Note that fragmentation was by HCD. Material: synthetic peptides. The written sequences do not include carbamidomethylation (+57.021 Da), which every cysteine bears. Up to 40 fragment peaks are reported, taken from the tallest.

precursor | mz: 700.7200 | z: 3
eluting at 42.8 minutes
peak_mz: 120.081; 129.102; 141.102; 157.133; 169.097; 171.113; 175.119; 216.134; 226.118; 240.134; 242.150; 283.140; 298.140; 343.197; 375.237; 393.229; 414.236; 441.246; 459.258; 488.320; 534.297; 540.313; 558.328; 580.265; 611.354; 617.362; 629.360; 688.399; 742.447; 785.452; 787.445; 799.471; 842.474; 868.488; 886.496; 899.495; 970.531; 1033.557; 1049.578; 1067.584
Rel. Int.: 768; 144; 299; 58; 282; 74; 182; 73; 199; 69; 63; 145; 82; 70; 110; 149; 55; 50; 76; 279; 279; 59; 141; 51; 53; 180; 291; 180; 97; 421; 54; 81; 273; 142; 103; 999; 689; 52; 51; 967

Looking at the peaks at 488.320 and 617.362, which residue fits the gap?
Peak-to-peak difference 129.042; matches glutamate (E), residue mass 129.043.

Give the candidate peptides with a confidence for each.
SKATAVALGSFPAGGPAELSLR
Est. probability: 0.99

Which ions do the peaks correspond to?
899.50 is y9, 1067.58 is y11, 120.08 is imm. F, 970.53 is y10, 785.45 is y7, 141.10 is PA-CO internal, 629.36 is b7, 169.10 is PA internal, 488.32 is y4, 534.30 is y11++, 842.47 is y8, 226.12 is PAG internal, 175.12 is y1, 688.40 is y6, 617.36 is y5, 393.23 is y7++, 283.14 is PAGG internal, 868.49 is b10-H2O, 558.33 is b6, 375.24 is y3, 886.50 is b10, 742.45 is b8, 298.14 is PAE internal, 799.47 is b9, 459.26 is b5, 171.11 is AV internal, 216.13 is b2, 343.20 is ATAV internal, 242.15 is AVA internal, 540.31 is b6-H2O, 611.35 is b7-H2O, 1049.58 is y11-H2O, 441.25 is b5-H2O

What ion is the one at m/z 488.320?
m/z 488.320 is due to y4, that is, the last 4 residues (LSLR), charge 1+.

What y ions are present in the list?
y1, y3, y4, y5, y6, y7, y8, y9, y10 and y11.